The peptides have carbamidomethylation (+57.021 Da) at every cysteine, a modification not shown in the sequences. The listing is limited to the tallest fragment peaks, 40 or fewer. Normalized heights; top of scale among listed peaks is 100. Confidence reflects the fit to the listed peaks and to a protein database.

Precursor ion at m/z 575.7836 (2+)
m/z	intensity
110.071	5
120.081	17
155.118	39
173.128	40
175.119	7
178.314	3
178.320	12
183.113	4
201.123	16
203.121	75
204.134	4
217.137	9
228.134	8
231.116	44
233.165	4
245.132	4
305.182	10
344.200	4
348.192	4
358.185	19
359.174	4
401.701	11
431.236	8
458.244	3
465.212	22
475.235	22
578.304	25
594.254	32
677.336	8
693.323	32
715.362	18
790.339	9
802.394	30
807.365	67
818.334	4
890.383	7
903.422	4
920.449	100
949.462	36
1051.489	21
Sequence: VMLNVECTGK - confident, 99%
Explained intensity: 57% | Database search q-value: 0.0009 | Precursor neutral mass: 1149.553 Da | Peptide ends: one end was not made by the enzyme
Annotated peaks: a_2 = 203.121, y_2 = 204.134, ML-CO internal = 217.137, LN internal = 228.134, b_2 = 231.116, ML internal = 245.132, y_3 = 305.182, b_3 = 344.200, MLN internal = 359.174, b_4 = 458.244, y_4 = 465.212, y_5 = 594.254, y_6 = 693.323, y_7-NH3 = 790.339, y_7 = 807.365, y_8-NH3 = 903.422, y_8 = 920.449, y_9 = 1051.489

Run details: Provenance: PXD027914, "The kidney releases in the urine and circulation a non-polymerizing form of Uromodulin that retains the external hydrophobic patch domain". Experimental condition: organism: Homo sapiens; method: Orbitrap Fusion Lumos, trypsin digest, EThcD. Proteolysis was carried out with trypsin. Method used for fragmentation: HCD.